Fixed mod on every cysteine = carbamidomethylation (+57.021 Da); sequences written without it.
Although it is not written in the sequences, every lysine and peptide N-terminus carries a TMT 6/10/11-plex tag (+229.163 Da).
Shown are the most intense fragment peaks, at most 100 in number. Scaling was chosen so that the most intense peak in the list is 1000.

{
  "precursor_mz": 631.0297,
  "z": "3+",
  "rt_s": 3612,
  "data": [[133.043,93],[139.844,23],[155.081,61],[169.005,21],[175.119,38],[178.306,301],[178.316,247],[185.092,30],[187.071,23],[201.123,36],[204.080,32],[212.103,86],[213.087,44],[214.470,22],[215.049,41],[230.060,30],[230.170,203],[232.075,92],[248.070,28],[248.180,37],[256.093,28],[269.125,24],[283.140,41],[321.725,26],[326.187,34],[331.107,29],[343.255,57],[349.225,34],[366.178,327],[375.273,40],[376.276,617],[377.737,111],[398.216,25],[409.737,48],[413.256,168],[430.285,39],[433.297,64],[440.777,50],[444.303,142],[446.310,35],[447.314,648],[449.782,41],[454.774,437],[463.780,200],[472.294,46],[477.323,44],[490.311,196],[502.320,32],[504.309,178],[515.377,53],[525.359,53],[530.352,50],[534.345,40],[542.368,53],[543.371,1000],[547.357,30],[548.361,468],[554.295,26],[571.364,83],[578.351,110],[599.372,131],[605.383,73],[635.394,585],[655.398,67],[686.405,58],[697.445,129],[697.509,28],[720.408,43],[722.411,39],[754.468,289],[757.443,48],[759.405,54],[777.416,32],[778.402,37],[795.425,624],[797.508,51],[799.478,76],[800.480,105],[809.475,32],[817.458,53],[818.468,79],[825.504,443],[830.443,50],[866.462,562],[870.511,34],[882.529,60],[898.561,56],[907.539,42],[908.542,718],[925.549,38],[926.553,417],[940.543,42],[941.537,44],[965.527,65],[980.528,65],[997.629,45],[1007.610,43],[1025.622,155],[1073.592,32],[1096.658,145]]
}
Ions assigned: 376.276 [y1 +K]; 447.314 [y2 +A]; 548.361 [y3 +T]; 635.394 [y4 +S]; 795.425 [y5 +C]; 398.216 [y5++]; 866.462 [y6 +A]; 965.527 [y7 +V]; 343.255 [b1 +L]; 444.303 [b2 +T]; 543.371 [b3 +V]; 697.445 [b5 +PG]; 754.468 [b6 +G]; 825.504 [b7 +A]; 926.553 [b8 +T]; 1025.622 [b9 +V]; 1096.658 [b10 +A]; 430.285 [y2-NH3]; 530.352 [y3-H2O]; 777.416 [y5-H2O]; 778.402 [y5-NH3]; 525.359 [b3-H2O]; 908.542 [b8-H2O]; 1007.610 [b9-H2O]; 515.377 [a3]; 797.508 [a7]; 898.561 [a8]; 997.629 [a9]; 155.081 [int(PG)]; 201.123 [int(TV)]; 204.080 [int(AC-CO)]; 212.103 [int(PGG)]; 230.060 [int(CS-H2O)]; 232.075 [int(AC)]; 248.070 [int(CS)]; 283.140 [int(PGGA)]; 133.043 [imm(C(cam))]; 230.170 [cleaved tag]
Candidates:
1) LTVPGGATVACSTAK (confident, 99%)
Modified residues: only the fixed ones | Elemental formula: C76[13C]8H145N19[15N]2O25S | Matched intensity: 64% | Bond coverage: 13 of 14 | Observed mass: 1890.067 Da | Order not shown by the fragments: P4-G5
Probable co-eluting peptide: IEVIDASNPDQTK [z=3] - 472.294 [b2]; 477.323 [y2]; 571.364 [b3]; 605.383 [y3]; 720.408 [y4]; 799.478 [b5]; 817.458 [y5]; 870.511 [b6]

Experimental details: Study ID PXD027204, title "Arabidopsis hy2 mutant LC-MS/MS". Species sampled: Arabidopsis thaliana. Sample details: strain: Col-4; material: seedlings; genotype: wild type; medium: half-strength Murashige and Skoog, 1% sucrose, agar; fraction: 5. The protease used was trypsin. Instrument: Orbitrap Fusion Lumos, HCD.